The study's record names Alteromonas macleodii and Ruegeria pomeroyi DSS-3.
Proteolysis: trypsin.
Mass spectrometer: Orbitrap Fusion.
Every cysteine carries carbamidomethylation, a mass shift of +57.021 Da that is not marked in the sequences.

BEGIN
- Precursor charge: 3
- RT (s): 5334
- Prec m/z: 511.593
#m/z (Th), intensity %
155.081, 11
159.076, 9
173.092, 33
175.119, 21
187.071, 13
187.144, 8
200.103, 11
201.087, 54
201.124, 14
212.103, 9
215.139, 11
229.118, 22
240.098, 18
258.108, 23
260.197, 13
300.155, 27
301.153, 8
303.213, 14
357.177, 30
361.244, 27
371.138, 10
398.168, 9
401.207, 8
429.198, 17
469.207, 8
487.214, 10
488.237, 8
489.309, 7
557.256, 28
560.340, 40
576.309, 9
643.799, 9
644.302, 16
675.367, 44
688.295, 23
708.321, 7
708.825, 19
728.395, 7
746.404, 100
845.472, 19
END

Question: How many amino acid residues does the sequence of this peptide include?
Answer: 14 residues.

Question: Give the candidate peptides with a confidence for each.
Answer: AEVEQMVADAQTLK
Confidence: 99%

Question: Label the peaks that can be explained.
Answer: internal AD-CO = 159.076, a2 = 173.092, internal AD = 187.071, internal TL-CO = 187.144, internal AQ = 200.103, b2 = 201.087, internal EV-CO = 201.124, internal TL = 215.139, internal EV = 229.118, internal EQ-H2O = 240.098, internal EQ = 258.108, y2 = 260.197, b3 = 300.155, internal VEQ = 357.177, y3 = 361.244, b4 = 429.198, b5 = 557.256, y5 = 560.340, y6 = 675.367, b6 = 688.295, y7-H2O = 728.395, y7 = 746.404, y8 = 845.472

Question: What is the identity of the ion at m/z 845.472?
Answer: Ion y8 is the peak at m/z 845.472: the last 8 residues (VADAQTLK), charge 1+.

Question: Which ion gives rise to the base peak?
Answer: The ion observed at m/z 746.404 is y7. It represents the last 7 residues (ADAQTLK), charge 1+.

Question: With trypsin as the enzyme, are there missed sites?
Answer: No.

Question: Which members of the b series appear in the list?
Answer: b2, b3, b4, b5 and b6.